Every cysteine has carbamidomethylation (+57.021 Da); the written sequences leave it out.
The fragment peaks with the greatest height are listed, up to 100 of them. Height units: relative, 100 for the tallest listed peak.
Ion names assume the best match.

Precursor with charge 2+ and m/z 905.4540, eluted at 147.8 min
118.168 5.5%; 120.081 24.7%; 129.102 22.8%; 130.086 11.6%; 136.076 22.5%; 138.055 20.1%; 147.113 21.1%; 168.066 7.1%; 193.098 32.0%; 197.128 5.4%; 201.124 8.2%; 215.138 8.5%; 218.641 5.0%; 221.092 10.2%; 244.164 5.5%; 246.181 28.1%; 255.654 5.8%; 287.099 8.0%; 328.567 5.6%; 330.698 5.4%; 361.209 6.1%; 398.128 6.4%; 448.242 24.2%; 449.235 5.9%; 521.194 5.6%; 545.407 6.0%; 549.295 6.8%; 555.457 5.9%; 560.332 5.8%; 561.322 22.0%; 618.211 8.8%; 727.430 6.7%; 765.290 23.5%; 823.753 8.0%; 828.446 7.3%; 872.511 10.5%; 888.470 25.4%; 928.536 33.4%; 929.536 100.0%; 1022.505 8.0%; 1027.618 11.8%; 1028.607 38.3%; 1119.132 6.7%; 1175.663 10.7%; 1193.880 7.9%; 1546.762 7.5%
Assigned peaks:
ion	m/z
y1 +K	147.113
y2 +V	246.181
y3 +N[Deamidated]	361.209
y4 +S	448.242
y5 +I	561.322
y8 +PTI	872.511
y9 +G	929.536
y10 +V	1028.607
y11 +F	1175.663
b2 +GY	221.092
b5 +ENG	521.194
y1-H2O	129.102
y1-NH3	130.086
b6-NH3	618.211
b7-NH3	765.290
a2	193.098
internal TI-H2O	197.128
internal IS	201.124
internal TI	215.138
F immonium	120.081
Y immonium	136.076
Candidate: GYENGNFVGPTIISN[Deamidated]VK
Chance of being right: 99%
Theoretical neutral mass: 1808.8945 Da
Precursor error: -0.6 ppm
Share of listed intensity explained: 66%
From protein: Methylmalonate-semialdehyde/malonate-semialdehyde dehydrogenase [acylating], mitochondrial (ALDH6A1, Q02252)
Location: 392-408
Taxon: Homo sapiens
Precursor neutral mass: 1808.893 Da

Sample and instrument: The sample was sourced from Homo sapiens. Sample conditions: method: Q Exactive, LC-MS/MS. Cleaved with trypsin. Fragmentation used: HCD.